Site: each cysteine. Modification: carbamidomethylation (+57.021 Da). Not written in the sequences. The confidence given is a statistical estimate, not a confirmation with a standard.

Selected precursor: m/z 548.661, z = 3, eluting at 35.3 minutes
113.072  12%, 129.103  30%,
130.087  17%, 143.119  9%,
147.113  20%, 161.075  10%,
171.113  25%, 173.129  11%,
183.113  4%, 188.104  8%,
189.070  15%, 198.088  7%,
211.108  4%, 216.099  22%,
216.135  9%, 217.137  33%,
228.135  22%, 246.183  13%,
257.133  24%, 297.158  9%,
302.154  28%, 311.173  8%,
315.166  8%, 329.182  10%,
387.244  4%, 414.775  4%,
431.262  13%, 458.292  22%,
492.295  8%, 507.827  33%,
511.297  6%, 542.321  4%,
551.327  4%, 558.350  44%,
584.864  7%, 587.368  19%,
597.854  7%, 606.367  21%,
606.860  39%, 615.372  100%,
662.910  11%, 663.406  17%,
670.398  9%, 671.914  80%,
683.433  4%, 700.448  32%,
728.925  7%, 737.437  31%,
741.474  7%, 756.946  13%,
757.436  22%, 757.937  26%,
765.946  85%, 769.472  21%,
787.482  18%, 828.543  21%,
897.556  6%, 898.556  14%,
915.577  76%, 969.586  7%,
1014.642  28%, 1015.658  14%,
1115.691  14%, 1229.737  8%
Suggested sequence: LGMLNTVSKIRGQVK, almost certain
Theoretical neutral mass: 1642.9552 Da | Matched intensity: 83% | Backbone bonds with an ion: 13 of 14 | Protein match: Endophilin-A3 (SH3GL3, Q99963) | Species: Homo sapiens
Interpreted peaks:
* 129.103 = y1-H2O+
* 130.087 = y1-NH3+
* 143.119 = a2+
* 147.113 = y1+
* 161.075 = GM-CO internal
* 171.113 = b2+
* 188.104 = NT-CO internal
* 189.070 = GM internal
* 198.088 = NT-H2O internal
* 216.099 = NT internal
* 216.135 = y4++
* 228.135 = LN internal
* 246.183 = y2+
* 297.158 = NTV-H2O internal
* 302.154 = b3+
* 311.173 = LNT-H2O internal
* 315.166 = NTV internal
* 329.182 = LNT internal
* 414.775 = y7++
* 431.262 = y4+
* 458.292 = y8++
* 507.827 = y9++
* 558.350 = y10++
* 587.368 = y5+
* 606.367 = y11-H2O++
* 606.860 = y11-NH3++
* 615.372 = y11++
* 662.910 = y12-H2O++
* 663.406 = y12-NH3++
* 671.914 = y12++
* 700.448 = y6+
* 728.925 = y13-NH3++
* 737.437 = y13++
* 756.946 = y14-H2O++
* 757.436 = y14-NH3++
* 757.937 = y14-NH3++ isotope
* 765.946 = y14++
* 828.543 = y7+
* 898.556 = y8-NH3+
* 915.577 = y8+
* 1014.642 = y9+
* 1115.691 = y10+
* 1229.737 = y11+

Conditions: Material from Homo sapiens was analysed. Digestion: trypsin. Precursors were fragmented using HCD.